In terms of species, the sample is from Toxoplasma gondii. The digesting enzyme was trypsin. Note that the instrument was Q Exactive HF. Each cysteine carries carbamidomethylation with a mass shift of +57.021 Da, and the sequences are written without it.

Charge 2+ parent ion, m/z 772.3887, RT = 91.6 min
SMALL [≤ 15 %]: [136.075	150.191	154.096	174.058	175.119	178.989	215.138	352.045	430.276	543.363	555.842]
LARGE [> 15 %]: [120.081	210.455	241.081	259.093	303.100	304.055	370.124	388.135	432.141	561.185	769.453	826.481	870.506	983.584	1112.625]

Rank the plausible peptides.
1) (+42.01)-MEEELTPEILAAR: high, 99%

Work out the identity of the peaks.
175.12 (y1) | 430.28 (y4) | 543.36 (y5) | 769.45 (y7) | 870.51 (y8) | 983.58 (y9) | 1112.63 (y10) | 174.06 (b1) | 303.10 (b2) | 432.14 (b3) | 561.19 (b4) | 215.14 (LT internal) | 241.08 (EE-H2O internal) | 259.09 (EE internal) | 370.12 (EEE-H2O internal) | 388.14 (EEE internal)

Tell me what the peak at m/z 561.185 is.
The peak at m/z 561.185 belongs to b4, i.e. the first 4 residues (MEEE), charge 1+.

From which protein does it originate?
Nascent polypeptide-associated complex subunit beta (TGME49_257090, S8GBN3), residues 170 to 182.

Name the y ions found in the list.
y1, y4, y5, y7, y8, y9 and y10.